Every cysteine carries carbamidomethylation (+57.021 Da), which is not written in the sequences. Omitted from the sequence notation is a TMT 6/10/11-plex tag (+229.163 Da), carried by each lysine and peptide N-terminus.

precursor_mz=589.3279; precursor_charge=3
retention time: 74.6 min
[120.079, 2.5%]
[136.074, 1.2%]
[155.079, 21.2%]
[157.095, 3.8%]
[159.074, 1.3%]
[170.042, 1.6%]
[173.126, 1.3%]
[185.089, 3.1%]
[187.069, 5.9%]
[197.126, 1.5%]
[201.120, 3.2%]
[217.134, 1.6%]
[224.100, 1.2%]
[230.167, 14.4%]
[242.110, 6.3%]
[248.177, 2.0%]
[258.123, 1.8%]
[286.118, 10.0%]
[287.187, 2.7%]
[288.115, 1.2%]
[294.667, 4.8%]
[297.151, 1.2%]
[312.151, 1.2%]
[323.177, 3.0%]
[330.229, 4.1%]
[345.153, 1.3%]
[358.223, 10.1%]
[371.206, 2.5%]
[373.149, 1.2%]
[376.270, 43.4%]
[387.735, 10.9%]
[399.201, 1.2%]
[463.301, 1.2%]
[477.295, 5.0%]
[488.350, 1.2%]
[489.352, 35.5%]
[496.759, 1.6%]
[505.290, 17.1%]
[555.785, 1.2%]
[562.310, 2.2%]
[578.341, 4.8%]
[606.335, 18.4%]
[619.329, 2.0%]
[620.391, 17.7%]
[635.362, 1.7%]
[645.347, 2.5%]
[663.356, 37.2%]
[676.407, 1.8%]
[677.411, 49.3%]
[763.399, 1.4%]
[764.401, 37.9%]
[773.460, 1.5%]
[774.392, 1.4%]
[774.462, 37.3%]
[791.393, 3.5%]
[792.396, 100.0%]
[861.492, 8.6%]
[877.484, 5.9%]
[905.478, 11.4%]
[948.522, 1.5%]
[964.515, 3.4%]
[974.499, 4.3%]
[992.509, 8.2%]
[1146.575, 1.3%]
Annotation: [(376.270, "y1 +K"), (489.352, "y2 +I"), (620.391, "y3 +M"), (677.411, "y4 +G"), (774.462, "y5 +P"), (387.735, "y5 2+"), (861.492, "y6 +S"), (287.187, "b1 +G"), (358.223, "b2 +A"), (505.290, "b3 +F"), (606.335, "b4 +T"), (663.356, "b5 +G"), (792.396, "b6 +E"), (905.478, "b7 +I"), (992.509, "b8 +S"), (1146.575, "b10 +PG"), (645.347, "b5-H2O"), (774.392, "b6-H2O"), (974.499, "b8-H2O"), (330.229, "a2"), (477.295, "a3"), (578.341, "a4"), (635.362, "a5"), (764.401, "a6"), (877.484, "a7"), (964.515, "a8"), (155.079, "int(PG)"), (157.095, "int(SP-CO)"), (159.074, "int(TG)"), (173.126, "int(IS-CO)"), (185.089, "int(SP)"), (187.069, "int(GE)"), (201.120, "int(IS)"), (224.100, "int(SPG-H2O)"), (242.110, "int(SPG)"), (286.118, "int(PGM)"), (288.115, "int(TGE)"), (373.149, "int(SPGM)"), (399.201, "int(PGMI)"), (120.079, "Imm-F"), (230.167, "intact tag")]
Likeliest peptide: GAFTGEISPGMIK
ID confidence: 0.99
Theoretical neutral mass: 1764.9850 Da; Intensity explained: 93%; Backbone bonds with an ion: 12 of 12; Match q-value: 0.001; Species: Mus musculus; Observed mass: 1764.962 Da; Termini: one end was not made by the enzyme; Order taken from the database: none

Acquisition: Derived from Mus musculus. The study tests whether sitagliptin, an antidiabetic drug, reduces L-dopa-induced dyskinesia in a mouse model of Parkinson's disease made by unilateral 6-OHDA lesion. Lesioned mice received L-dopa with vehicle or with sitagliptin for 11 days, and striatal proteomes were compared by TMT 11-plex labelling with high-pH fractionation. Experimental condition: run type: fraction series; material: striatum; mixed conditions: vehicle + L-dopa and sitagliptin + L-dopa; fraction: fraction 09. Cleaved with trypsin. Instrument: Orbitrap Exploris 240 (fragmentation by HCD).